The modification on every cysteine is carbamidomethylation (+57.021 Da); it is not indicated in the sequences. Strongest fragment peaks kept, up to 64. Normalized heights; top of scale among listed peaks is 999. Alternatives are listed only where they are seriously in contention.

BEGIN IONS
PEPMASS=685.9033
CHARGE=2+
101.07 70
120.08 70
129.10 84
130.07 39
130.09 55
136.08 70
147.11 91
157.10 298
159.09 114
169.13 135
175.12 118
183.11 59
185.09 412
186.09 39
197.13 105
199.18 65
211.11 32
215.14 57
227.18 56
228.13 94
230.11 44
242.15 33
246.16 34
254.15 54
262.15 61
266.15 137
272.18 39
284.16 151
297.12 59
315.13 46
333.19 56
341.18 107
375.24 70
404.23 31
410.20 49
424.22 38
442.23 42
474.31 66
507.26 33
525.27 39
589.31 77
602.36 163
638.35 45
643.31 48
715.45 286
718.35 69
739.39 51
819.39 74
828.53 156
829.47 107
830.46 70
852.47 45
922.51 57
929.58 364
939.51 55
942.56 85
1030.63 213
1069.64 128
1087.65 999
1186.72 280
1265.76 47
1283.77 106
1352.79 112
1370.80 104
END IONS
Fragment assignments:
* 175.12 = y1
* 262.15 = y2
* 375.24 = y3
* 602.36 = y5
* 715.45 = y6
* 828.53 = y7
* 929.58 = y8
* 1030.63 = y9
* 1087.65 = y10
* 1186.72 = y11
* 1283.77 = y12
* 185.09 = b2
* 284.16 = b3
* 341.18 = b4
* 442.23 = b5
* 1069.64 = y10-18
* 1265.76 = y12-18
* 266.15 = b3-18
* 424.22 = b5-18
* 525.27 = b6-18
* 638.35 = b7-18
* 157.10 = a2
* 1370.80 = precursor
* 169.13 = PV-28 internal
* 197.13 = PV internal
* 199.18 = LL-28 internal
* 215.14 = TL internal
* 227.18 = LL internal
* 228.13 = QV internal
* 242.15 = LQ internal
* 254.15 = PVG internal
* 101.07 = Q immonium
Ranked matches:
- SPVGTTLLQVLSR | 0.99
Modifications: none; Formula: C60H107N17O19; Calculated monoisotopic mass: 1369.7929 Da; Precursor mass error: -0.6 ppm; Backbone bonds with an ion: 11 of 12; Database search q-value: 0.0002; Source protein: very-long-chain (3R)-3-hydroxyacyl-CoA dehydratase (Tb10.406.0290, Q389R7); Location: 104-116

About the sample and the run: Biological source: Trypanosoma brucei. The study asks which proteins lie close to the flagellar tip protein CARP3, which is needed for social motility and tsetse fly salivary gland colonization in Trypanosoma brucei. Experimental condition: material: cells; time: bloodstream form. The digest was prepared with trypsin. Analysis was carried out on Q Exactive. Processing: isotope clusters collapsed and converted to charge 1; other peaks left as measured.